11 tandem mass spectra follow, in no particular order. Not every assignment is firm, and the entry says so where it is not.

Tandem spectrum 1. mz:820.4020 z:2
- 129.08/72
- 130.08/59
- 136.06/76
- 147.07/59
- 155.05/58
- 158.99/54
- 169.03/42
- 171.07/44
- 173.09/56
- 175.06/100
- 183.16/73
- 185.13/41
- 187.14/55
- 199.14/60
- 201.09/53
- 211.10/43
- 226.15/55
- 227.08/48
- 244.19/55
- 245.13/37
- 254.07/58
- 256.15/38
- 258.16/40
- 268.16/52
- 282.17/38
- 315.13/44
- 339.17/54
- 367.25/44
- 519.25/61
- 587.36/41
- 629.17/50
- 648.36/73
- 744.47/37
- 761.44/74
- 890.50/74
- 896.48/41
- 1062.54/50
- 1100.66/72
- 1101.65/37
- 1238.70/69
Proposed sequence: ATISS[Phospho]PLELEGTVSR 80%; else ATIS[Phospho]SPLELEGTVSR 15%
Measured neutral mass: 1638.789 Da
Fragment ions (best match): y1 175.06 | y7 761.44 | y8 890.50 | y6 648.36 | y10 1100.66 | y5 519.25 | b2 173.09 | b3-H2O 268.16 | a3 258.16 | y10 13C 1101.65

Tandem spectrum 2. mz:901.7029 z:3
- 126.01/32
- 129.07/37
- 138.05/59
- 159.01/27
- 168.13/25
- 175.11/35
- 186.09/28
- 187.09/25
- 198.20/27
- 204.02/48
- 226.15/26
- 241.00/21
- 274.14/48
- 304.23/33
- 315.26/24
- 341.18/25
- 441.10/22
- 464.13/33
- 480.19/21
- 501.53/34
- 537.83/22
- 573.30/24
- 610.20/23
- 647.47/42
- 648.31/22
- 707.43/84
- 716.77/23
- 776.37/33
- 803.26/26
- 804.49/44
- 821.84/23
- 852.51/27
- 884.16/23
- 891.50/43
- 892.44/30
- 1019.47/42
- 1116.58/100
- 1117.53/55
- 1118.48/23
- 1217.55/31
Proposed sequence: none found
Measured neutral mass: 2702.087 Da

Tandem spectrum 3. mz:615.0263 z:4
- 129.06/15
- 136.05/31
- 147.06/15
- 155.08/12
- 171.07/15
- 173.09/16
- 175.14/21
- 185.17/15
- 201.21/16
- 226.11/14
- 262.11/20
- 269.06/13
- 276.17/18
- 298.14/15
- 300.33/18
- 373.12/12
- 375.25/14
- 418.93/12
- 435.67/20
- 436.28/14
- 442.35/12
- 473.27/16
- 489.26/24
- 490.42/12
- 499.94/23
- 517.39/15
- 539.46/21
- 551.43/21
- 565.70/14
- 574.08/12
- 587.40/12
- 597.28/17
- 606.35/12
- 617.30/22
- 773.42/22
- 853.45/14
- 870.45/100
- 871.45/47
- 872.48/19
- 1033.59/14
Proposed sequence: TS[Phospho]PMSHSFANFHYPGVQNLSR 80%; else T[Phospho]SPMSHSFANFHYPGVQNLSR 10%; else TSPMSHS[Phospho]FANFHYPGVQNLSR 5%
Measured neutral mass: 2456.076 Da
Fragment ions (best match): y8 870.45 | imm(Y) 136.05 | y4 489.26 | y7 773.42 | y5 617.30 | y1 175.14 | y2 262.11 | b2-H3PO4 171.07 | y9 2+ 517.39 | y3 375.25 | y9 1033.59 | y8-NH3 853.45 | b2 269.06

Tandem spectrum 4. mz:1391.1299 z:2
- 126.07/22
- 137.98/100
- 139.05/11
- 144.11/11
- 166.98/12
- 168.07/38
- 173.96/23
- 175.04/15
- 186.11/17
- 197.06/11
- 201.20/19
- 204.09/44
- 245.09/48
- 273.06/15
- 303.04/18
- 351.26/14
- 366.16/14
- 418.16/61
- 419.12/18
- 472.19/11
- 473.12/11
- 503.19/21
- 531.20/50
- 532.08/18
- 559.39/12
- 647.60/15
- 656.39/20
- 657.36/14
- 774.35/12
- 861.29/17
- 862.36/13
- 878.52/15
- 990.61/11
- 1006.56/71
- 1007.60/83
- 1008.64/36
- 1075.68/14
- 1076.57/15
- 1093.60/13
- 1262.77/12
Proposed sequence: none found
Measured neutral mass: 2780.245 Da

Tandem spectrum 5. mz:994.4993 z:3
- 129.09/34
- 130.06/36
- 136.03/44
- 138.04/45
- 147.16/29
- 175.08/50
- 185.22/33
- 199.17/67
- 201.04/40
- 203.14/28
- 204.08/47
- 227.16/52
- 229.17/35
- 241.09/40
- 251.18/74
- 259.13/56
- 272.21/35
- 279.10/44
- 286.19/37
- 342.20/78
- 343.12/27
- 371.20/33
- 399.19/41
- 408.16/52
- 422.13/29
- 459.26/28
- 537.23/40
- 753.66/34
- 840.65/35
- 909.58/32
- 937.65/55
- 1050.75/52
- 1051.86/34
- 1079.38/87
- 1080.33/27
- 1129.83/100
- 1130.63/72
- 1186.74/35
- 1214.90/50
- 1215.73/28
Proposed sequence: unknown
Measured neutral mass: 2980.476 Da

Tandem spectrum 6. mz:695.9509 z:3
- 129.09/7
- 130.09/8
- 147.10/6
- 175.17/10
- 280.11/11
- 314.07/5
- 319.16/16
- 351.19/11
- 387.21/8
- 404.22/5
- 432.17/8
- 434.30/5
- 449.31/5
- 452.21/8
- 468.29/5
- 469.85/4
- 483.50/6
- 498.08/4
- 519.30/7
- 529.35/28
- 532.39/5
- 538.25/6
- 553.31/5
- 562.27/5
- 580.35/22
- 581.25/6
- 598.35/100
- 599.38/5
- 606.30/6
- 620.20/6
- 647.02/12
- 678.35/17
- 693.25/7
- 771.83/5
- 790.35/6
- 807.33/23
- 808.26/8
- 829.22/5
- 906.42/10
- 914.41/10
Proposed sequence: DSEDNRQS[Phospho]PAVNSSDQEK 80%; else DS[Phospho]EDNRQSPAVNSSDQEK 15%
Measured neutral mass: 2084.831 Da
Fragment ions (best match): y7 807.33 | a2 175.17 | y8 906.42 | b8-H3PO4 914.41 | y1-NH3 130.09 | y7 13C 808.26 | y3-NH3 387.21 | y1-H2O 129.09 | y6 693.25 | y4 519.30 | y7-NH3 790.35 | y1 147.10 | y5 606.30 | b3-H2O 314.07 | y3 404.22

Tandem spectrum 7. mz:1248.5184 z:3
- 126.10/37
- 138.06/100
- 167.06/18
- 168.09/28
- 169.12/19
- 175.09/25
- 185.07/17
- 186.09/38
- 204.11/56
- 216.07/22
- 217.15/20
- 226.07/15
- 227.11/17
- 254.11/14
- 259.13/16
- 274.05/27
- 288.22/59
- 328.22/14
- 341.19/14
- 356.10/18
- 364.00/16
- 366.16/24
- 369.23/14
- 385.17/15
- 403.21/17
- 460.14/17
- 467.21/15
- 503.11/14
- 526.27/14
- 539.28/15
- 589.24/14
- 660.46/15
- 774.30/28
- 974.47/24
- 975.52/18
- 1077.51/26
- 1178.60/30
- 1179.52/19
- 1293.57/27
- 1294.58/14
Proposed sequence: not identified
Measured neutral mass: 3742.533 Da

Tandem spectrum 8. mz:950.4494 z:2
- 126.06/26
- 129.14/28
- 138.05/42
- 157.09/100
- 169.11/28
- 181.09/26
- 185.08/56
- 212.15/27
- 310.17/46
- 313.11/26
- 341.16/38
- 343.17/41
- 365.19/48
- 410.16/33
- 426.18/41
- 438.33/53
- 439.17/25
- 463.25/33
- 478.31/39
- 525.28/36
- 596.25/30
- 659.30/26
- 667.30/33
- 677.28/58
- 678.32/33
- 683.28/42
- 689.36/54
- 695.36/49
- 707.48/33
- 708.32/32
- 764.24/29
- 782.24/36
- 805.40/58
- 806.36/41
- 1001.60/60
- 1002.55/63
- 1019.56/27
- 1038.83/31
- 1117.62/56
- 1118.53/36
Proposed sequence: no peptide assigned
Measured neutral mass: 1898.884 Da

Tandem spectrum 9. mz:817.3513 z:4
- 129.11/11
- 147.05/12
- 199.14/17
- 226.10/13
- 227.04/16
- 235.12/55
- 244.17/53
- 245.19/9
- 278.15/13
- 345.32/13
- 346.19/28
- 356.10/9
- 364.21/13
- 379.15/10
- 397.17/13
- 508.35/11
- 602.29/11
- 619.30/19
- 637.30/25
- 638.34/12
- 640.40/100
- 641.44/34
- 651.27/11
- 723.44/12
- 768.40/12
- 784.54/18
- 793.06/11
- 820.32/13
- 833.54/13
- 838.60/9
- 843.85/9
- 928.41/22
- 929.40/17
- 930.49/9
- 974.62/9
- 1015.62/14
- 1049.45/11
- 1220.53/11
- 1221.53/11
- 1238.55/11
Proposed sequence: no peptide assigned
Measured neutral mass: 3265.376 Da

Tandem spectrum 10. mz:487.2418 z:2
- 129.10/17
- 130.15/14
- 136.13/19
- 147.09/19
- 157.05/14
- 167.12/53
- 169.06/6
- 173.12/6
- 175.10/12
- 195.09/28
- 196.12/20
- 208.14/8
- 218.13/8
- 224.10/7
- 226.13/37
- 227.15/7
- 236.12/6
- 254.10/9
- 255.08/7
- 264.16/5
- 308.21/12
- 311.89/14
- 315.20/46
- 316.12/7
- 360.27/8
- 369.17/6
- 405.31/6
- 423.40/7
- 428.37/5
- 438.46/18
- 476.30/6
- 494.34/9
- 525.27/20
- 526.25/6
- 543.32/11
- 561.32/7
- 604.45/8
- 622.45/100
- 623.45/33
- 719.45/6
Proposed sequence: SS[Phospho]PPPLPAK 75%; else S[Phospho]SPPPLPAK 25%
Measured neutral mass: 972.469 Da
Fragment ions (best match): y6 622.45 | y3 315.20 | y6 13C 623.45 | y5 525.27 | y1 147.09 | prec-H3PO4 2+ 438.46 | y1-H2O 129.10 | b2-H3PO4 157.05 | y6 2+ 311.89 | b3-H3PO4 254.10 | y6-H2O 604.45 | y7 2+ 360.27 | y2 218.13 | b6-H3PO4 561.32 | y7 719.45 | y5 13C 526.25 | y4 428.37

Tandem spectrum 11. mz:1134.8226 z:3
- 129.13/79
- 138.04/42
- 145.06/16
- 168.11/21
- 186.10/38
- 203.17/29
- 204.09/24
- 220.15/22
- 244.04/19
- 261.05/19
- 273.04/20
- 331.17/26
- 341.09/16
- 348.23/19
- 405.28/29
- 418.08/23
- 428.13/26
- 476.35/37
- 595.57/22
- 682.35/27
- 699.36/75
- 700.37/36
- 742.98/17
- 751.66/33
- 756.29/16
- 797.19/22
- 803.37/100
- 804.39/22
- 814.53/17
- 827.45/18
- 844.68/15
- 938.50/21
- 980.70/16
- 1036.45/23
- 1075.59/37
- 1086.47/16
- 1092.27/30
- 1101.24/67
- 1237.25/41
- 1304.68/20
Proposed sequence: no peptide assigned
Measured neutral mass: 3401.446 Da

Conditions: The sample derives from Mus musculus. These spectra were measured on Orbitrap Fusion Lumos. MS2 resolution: low (0.5 m/z tolerance).